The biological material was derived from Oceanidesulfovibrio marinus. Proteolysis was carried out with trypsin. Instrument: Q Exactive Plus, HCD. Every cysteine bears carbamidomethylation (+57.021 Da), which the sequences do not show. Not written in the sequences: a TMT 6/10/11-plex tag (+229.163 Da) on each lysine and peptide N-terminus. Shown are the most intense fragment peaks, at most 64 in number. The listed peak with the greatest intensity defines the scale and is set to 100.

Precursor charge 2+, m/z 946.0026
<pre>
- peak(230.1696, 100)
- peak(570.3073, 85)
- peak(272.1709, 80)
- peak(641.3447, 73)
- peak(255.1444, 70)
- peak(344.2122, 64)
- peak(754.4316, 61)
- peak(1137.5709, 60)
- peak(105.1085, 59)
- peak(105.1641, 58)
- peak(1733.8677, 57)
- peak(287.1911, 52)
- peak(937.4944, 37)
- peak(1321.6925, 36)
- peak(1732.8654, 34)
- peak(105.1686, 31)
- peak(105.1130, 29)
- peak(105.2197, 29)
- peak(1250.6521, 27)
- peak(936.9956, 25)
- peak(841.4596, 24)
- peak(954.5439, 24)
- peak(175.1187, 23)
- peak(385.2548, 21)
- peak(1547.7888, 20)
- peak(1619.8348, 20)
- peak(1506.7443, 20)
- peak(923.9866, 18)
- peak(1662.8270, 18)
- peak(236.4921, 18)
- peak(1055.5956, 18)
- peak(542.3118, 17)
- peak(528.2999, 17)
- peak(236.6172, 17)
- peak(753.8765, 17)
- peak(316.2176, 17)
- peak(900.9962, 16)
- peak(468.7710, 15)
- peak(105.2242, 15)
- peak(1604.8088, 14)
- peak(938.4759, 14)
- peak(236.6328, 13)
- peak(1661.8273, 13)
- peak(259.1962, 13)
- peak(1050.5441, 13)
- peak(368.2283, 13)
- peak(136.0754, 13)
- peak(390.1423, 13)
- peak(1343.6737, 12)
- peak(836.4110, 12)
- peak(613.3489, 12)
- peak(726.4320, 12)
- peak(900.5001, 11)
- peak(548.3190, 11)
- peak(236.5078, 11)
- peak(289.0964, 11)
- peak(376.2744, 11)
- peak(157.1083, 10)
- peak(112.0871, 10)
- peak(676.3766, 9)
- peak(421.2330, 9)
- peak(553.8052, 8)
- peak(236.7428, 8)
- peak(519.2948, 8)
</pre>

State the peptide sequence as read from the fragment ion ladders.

The precursor m/z of 946.0026 at charge 2+ translates to a neutral mass of 1889.991 Da.

Reading the y ions from the C-terminus, with water plus a proton (19.018) as the start:
y1 175.1187: +156.1009 = R
y2 272.1709: +97.0522 = P
y3 385.2548: +113.0839 = L/I
y4 548.3190: +163.0642 = Y
y5 676.3766: +128.0576 = Q
y6 836.4110: +160.0344 = C(+57.02)
y8 1050.5441: +214.1331 = perhaps L/I + T (order unknown)
y9 1137.5709: +87.0268 = S
y10 1250.6521: +113.0812 = L/I
y11 1321.6925: +71.0404 = A
y13 1547.7888: +226.0963 = perhaps E + P (order unknown)
y14 1604.8088: +57.0200 = G
From the final y ion to the whole peptide (MH+): 286.19 = G with the terminal +229.16

b series, reading in from the N-terminus, initial value a proton (1.007):
b1 287.1911: +286.1838 = G with the terminal +229.16
b2 344.2122: +57.0211 = G
b4 570.3073: +226.0951 = perhaps E + P (order unknown)
b5 641.3447: +71.0374 = A
b6 754.4316: +113.0869 = L/I
b7 841.4596: +87.0280 = S
b8 954.5439: +113.0843 = L/I
b9 1055.5956: +101.0517 = T
b11 1343.6737: +288.0781 = perhaps C(+57.02) + Q (order unknown)
b12 1506.7443: +163.0706 = Y
b13 1619.8348: +113.0905 = L/I
Mass difference, last b ion to MH+ minus H2O: 253.15 = perhaps P + R (order unknown)

What the steps support is GG[226.0951]ALSLTCQYLPR; they leave the rest open. L is written for L/I.

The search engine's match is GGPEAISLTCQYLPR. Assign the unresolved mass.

PE accounts for the 226.0951 gap (calc. 226.095).
Peptide mass: 1889.987 Da (calculated).

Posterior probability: 0.99
Peak labels:
230.1696: whole tag
570.3073: b4
272.1709: y2
641.3447: b5
255.1444: y2-NH3
344.2122: b2
754.4316: b6
1137.5709: y9
287.1911: b1
937.4944: precursor-NH3 2+
1321.6925: y11
1250.6521: y10
936.9956: precursor-H2O 2+
841.4596: b7
954.5439: b8
175.1187: y1
385.2548: y3
1547.7888: y13
1619.8348: b13
1506.7443: b12
1055.5956: b9
542.3118: a4
316.2176: a2
1604.8088: y14
259.1962: a1
1050.5441: y8
368.2283: y3-NH3
136.0754: imm. Y
390.1423: internal TCQ
1343.6737: b11
836.4110: y6
613.3489: a5
726.4320: a6
548.3190: y4
289.0964: internal CQ
157.1083: y1-H2O
112.0871: imm. R-NH3
676.3766: y5